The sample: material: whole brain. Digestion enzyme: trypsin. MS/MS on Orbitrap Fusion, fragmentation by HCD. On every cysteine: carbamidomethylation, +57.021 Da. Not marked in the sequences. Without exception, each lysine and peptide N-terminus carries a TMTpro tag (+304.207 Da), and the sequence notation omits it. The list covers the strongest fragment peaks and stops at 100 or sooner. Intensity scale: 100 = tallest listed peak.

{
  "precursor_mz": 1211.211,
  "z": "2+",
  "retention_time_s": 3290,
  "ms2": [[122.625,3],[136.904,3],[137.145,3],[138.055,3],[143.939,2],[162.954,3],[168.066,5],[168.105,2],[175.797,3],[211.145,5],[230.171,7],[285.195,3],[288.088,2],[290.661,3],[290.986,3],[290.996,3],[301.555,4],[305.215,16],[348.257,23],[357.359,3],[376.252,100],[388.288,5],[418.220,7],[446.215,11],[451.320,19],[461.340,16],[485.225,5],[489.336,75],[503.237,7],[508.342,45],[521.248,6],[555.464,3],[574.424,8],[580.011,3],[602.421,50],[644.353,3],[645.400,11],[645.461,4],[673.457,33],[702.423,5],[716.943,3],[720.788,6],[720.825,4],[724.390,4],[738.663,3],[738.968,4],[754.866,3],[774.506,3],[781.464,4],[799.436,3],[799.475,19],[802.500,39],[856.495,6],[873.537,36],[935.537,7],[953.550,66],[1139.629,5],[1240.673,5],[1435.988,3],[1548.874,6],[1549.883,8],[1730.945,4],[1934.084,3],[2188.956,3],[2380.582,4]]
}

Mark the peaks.
451.320 = y1, 508.342 = y2, 645.400 = y3, 702.423 = y4, 799.475 = y5, 856.495 = y6, 953.550 = y7, 1548.874 = y13, 376.252 = b1, 489.336 = b2, 602.421 = b3, 673.457 = b4, 802.500 = b5, 873.537 = b6, 1730.945 = y15-H2O, 348.257 = a1, 461.340 = a2, 574.424 = a3, 645.461 = a4, 774.506 = a5, 211.145 = internal-PL, 446.215 = internal-PGPGH, 503.237 = internal-PGPGHG, 305.215 = whole tag, 1549.883 = y13 iso1

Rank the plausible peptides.
1) AILAEAPLVTGQPGPGHGK 99%

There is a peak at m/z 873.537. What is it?
The signal at m/z 873.537 corresponds to b6, namely the first 6 residues (AILAEA), charge 1+.

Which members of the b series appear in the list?
b1, b2, b3, b4, b5 and b6.

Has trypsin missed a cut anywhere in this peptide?
The peptide contains none.

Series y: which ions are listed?
y1, y2, y3, y4, y5, y6, y7 and y13.